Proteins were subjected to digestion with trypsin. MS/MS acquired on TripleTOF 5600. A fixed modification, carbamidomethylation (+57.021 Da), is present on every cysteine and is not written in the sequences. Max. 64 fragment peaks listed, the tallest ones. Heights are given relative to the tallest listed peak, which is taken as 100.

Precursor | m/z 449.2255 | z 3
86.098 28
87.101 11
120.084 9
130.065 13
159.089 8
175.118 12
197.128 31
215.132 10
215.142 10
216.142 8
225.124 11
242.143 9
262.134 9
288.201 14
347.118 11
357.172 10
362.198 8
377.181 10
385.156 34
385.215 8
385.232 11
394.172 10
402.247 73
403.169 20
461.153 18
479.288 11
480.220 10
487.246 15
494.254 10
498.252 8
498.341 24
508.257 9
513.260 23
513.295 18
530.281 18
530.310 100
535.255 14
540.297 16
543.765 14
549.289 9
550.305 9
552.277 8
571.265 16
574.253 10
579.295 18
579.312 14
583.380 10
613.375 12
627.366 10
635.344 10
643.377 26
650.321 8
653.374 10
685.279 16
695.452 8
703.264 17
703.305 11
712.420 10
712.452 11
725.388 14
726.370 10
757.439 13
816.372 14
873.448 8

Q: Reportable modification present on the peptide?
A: Nope.

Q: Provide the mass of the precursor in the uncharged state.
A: By the relation M = (m/z − 1.00728) × 3, M is 1344.655 Da.

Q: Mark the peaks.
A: y1 at 175.12, y2 at 288.20, y3 at 402.25, y4 at 530.31, y5 at 643.38, y6 at 757.44, y8^2 at 552.28, b3 at 403.17, b6 at 816.37, y3-NH3 at 385.22, y8-NH3^2 at 543.77, b2-H2O at 225.12, b3-H2O at 385.16, b5-H2O at 685.28, a2 at 215.14, int(CW) at 347.12, imm. L/I at 86.10, imm. W at 159.09

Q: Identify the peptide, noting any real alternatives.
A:
* EICWNLQNIR, 99%